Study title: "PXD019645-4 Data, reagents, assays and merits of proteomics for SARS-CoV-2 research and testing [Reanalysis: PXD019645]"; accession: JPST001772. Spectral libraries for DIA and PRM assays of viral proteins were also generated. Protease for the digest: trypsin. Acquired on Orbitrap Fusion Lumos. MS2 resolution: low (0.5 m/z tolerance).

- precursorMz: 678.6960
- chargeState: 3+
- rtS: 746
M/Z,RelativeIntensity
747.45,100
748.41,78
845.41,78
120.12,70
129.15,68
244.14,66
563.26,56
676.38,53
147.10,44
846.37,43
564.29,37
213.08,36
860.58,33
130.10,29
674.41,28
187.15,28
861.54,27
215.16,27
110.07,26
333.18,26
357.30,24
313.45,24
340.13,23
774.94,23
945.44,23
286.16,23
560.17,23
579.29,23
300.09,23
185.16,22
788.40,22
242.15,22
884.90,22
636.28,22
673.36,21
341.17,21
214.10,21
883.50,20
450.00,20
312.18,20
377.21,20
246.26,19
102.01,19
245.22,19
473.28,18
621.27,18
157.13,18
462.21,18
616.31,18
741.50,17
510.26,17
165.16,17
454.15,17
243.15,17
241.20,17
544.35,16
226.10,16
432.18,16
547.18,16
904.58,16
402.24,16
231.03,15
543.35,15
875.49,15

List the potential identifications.
KIC(cam)SALDGVETLAITESVK
ID confidence: 0.99

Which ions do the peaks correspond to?
- y1, 147.10
- y2, 246.26
- y3, 333.18
- y4, 462.21
- y5, 563.26
- y6, 676.38
- y7, 747.45
- y8, 860.58
- b2, 242.15
- b3, 402.24
- b6, 673.36
- b7, 788.40
- b8, 845.41
- y1-H2O, 129.15
- b8+i, 846.37